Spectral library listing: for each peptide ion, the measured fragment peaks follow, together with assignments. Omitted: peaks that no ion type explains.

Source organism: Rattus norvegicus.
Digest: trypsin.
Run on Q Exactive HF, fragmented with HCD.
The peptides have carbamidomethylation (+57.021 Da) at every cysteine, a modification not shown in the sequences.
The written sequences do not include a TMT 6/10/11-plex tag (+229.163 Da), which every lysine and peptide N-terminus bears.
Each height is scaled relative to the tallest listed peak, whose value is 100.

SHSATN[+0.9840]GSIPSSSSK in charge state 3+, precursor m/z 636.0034
157.098 7 int. PS-CO
167.082 3 int. PS-H2O
185.093 9 int. PS
230.171 21 intact tag
254.115 7 int. PSS-H2O
272.125 4 int. PSS
306.671 6 b(4)++
348.189 10 b(5)-H2O++
357.194 7 b(5)++
376.276 13 y(1)
402.230 4 y(6)-H2O++
411.232 39 y(6)++
414.711 8 b(6)++
434.216 5 b(7)-H2O++
443.222 10 b(7)++
454.267 8 b(2)
463.304 12 y(2)
477.728 51 b(8)-H2O++
486.734 30 b(8)++
534.276 8 b(9)-H2O++
541.296 5 b(3)
543.274 3 b(9)++
550.341 19 y(3)
612.330 13 b(4)
713.380 7 b(5)
724.405 33 y(5)
803.438 4 y(6)-H2O
821.459 100 y(6)
828.406 12 b(6)
885.429 4 b(7)
954.449 14 b(8)-H2O
972.458 23 b(8)
1068.531 3 b(9)-NH3
1085.547 17 b(9)
Reliability: 0.99